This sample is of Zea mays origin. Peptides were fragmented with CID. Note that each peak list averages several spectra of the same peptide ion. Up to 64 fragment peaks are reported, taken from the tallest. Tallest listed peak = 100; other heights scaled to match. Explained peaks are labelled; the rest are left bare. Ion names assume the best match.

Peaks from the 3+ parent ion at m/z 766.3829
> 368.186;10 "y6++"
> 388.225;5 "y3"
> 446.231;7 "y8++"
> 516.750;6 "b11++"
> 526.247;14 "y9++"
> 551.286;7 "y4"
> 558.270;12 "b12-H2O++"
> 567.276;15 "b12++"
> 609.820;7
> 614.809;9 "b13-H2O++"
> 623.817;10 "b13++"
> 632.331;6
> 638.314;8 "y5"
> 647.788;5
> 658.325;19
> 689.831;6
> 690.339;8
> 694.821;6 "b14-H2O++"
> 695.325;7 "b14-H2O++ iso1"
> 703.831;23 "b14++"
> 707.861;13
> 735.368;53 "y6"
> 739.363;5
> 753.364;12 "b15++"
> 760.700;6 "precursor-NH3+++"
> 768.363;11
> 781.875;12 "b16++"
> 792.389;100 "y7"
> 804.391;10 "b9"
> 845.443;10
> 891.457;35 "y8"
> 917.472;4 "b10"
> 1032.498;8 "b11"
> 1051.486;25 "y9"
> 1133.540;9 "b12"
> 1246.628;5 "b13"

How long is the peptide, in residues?
Peptide length = 22 residues.

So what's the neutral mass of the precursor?
It comes to 2296.127 Da, via (m/z − 1.00728) × 3.

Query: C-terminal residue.
R (arginine).

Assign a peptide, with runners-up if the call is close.
  LGVHGPGADIDTLC[+57.0215]VGPSYVNR (prob. 99%)

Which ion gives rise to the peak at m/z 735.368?
The ion at m/z 735.368 is y6, corresponding to the last 6 residues (PSYVNR), charge 1+.

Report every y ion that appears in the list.
y3, y4, y5, y6, y7, y8 and y9.

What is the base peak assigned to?
m/z 792.389: y7, the last 7 residues (GPSYVNR), charge 1+.